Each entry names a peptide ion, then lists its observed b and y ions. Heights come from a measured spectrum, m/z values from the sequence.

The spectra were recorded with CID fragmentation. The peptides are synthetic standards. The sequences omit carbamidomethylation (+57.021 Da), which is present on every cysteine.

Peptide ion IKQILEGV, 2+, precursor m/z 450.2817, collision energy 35
175.11	3799 [y2]
242.19	4099 [b2]
298.71	800 [b5++]
304.15	3701 [y3]
363.23	1200 [b6++]
370.24	2500 [b3]
391.74	10000 [b7++]
393.74	600 [y7++]
417.23	10000 [y4]
483.33	8701 [b4]
530.32	2600 [y5]
596.41	8701 [b5]
658.38	6602 [y6]
725.46	7900 [b6]
782.48	4099 [b7]
786.47	1100 [y7]

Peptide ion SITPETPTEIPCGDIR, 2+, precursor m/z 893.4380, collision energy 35
288.20	300 [y2]
302.17	200 [b3]
460.25	200 [y4]
528.27	200 [b5]
579.28	200 [y10++]
620.28	200 [y5]
629.31	700 [b6]
717.33	6299 [y6]
742.86	10000 [y13++]
793.38	4600 [y14++]
827.41	100 [b8]
830.42	1300 [y7]
849.92	600 [y15++]
956.46	400 [b9]
959.46	200 [y8]
1060.51	200 [y9]
1069.54	2700 [b10]
1157.56	3000 [y10]
1166.59	300 [b11]
1258.61	800 [y11]
1484.70	700 [y13]
1498.67	100 [b14]
1611.76	200 [b15]

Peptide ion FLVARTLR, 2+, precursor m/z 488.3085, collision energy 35
175.12	6382 [y1]
261.16	7661 [b2]
273.18	213 [y4++]
288.20	1064 [y2]
308.70	638 [y5++]
358.23	2340 [y6++]
360.23	1064 [b3]
389.25	3191 [y3]
414.77	2128 [y7++]
431.27	638 [b4]
545.35	425 [y4]
587.37	1702 [b5]
616.39	1915 [y5]
688.41	1489 [b6]
715.46	2766 [y6]
801.50	10000 [b7]
828.54	851 [y7]

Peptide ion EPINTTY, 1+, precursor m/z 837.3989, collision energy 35
283.13	732 [y2]
340.19	488 [b3]
384.18	488 [y3]
454.23	732 [b4]
498.22	2195 [y4]
555.28	2927 [b5]
611.30	975 [y5]
656.33	10000 [b6]
708.36	244 [y6]

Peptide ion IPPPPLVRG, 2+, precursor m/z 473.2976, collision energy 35
211.14	2900 [b2]
271.18	200 [y5++]
308.20	300 [b3]
319.70	400 [y6++]
368.23	8799 [y7++]
416.76	10000 [y8++]
435.78	700 [b8++]
444.29	100 [y4]
541.35	300 [y5]
638.40	700 [y6]
735.45	9902 [y7]

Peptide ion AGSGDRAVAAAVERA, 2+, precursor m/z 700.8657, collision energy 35
246.16	400 [y2]
375.20	100 [y3]
429.25	200 [y9++]
464.24	300 [b11++]
474.27	300 [y4]
507.30	4500 [y10++]
544.25	600 [b6]
545.30	700 [y5]
564.81	100 [y11++]
593.32	300 [y12++]
615.28	200 [b7]
616.34	900 [y6]
636.84	400 [y13++]
656.34	1600 [b14++]
665.35	10000 [y14++]
687.38	1400 [y7]
714.35	300 [b8]
785.39	500 [b9]
786.45	1100 [y8]
856.43	600 [b10]
857.48	1600 [y9]
927.46	1100 [b11]
1026.53	1100 [b12]
1155.58	1300 [b13]

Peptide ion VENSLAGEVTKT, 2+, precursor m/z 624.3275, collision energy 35
229.12	2800 [b2]
248.16	1400 [y2]
343.16	1000 [b3]
349.21	2200 [y3]
353.19	100 [y7++]
409.73	100 [y8++]
430.19	1600 [b4]
448.28	2400 [y4]
453.25	100 [y9++]
510.27	300 [y10++]
543.28	1600 [b5]
564.80	1801 [b11++]
574.79	1801 [y11++]
577.32	800 [y5]
614.31	1100 [b6]
634.34	5498 [y6]
671.34	300 [b7]
705.38	10000 [y7]
800.38	2000 [b8]
818.46	4600 [y8]
899.45	2400 [b9]
905.49	2000 [y9]
1000.49	4099 [b10]
1019.54	7798 [y10]
1128.59	600 [b11]
1148.58	200 [y11]

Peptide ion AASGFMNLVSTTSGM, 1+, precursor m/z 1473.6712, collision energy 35
565.24	300 [b6]
583.24	400 [y6]
679.29	400 [b7]
682.31	500 [y7]
792.37	2500 [b8]
795.39	700 [y8]
891.44	10000 [b9]
909.43	1200 [y9]
978.47	2800 [b10]
1040.48	500 [y10]
1079.52	3301 [b11]
1180.57	3101 [b12]
1187.54	500 [y11]
1244.56	1400 [y12]
1267.60	3501 [b13]
1324.62	3101 [b14]
1331.60	1899 [y13]
1402.63	600 [y14]